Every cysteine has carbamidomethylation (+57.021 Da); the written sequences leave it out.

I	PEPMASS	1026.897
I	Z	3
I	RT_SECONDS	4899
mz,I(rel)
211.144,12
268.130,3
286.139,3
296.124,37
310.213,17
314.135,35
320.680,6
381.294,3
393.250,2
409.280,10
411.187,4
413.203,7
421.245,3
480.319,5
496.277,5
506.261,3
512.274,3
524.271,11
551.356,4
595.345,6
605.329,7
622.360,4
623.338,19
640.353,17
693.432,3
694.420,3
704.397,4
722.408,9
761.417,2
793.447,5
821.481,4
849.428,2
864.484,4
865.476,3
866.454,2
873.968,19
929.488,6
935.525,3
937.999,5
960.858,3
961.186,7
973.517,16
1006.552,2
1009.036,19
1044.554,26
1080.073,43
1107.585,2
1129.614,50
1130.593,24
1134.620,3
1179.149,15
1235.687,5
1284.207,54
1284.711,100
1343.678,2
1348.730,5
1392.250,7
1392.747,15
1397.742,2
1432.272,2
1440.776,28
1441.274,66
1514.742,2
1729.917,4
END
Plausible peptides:
#1 VVPSEPLVVAAAAQPQPIFVQAPEPPRDR, 99%
Chemical formula: C140H224N38O40; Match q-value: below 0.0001; Stretches of unproven order: P15-Q16, P17-A22, P23-E24, P25-R29
Fragment ions: 211.144 [int(PL)], 296.124 [int(PSE-H2O)], 310.213 [int(PLV)], 314.135 [int(PSE)], 320.680 [y5²⁺], 409.280 [int(PLVV)], 411.187 [int(PSEP)], 413.203 [int(VPSE)], 480.319 [int(PLVVA)], 512.274 [b5], 524.271 [y9-H2O²⁺], 551.356 [int(PLVVAA)], 623.338 [int(PSEPLV)], 640.353 [y5], 694.420 [a7], 704.397 [b7-H2O], 722.408 [b7], 761.417 [y13²⁺], 821.481 [b8], 849.428 [y7-NH3], 866.454 [y7], 873.968 [y15²⁺], 929.488 [y16-NH3²⁺], 937.999 [y16²⁺], 960.858 [y27³⁺], 961.186 [y27³⁺ iso1], 973.517 [y17²⁺], 1009.036 [y18²⁺], 1044.554 [y19²⁺], 1080.073 [y20²⁺], 1129.614 [y21²⁺], 1179.149 [y22²⁺], 1235.687 [y23²⁺], 1284.207 [y24²⁺], 1284.711 [y24²⁺ iso1], 1348.730 [y25²⁺], 1392.250 [y26²⁺], 1392.747 [y26²⁺ iso1], 1432.272 [y27-NH3²⁺], 1440.776 [y27²⁺], 1441.274 [y27²⁺ iso1], 1729.917 [y15-NH3]

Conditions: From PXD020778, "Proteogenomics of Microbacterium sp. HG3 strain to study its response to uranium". The sample was obtained from Microbacterium sp. Digested with trypsin. The experiment used Q Exactive HF as its mass spectrometer.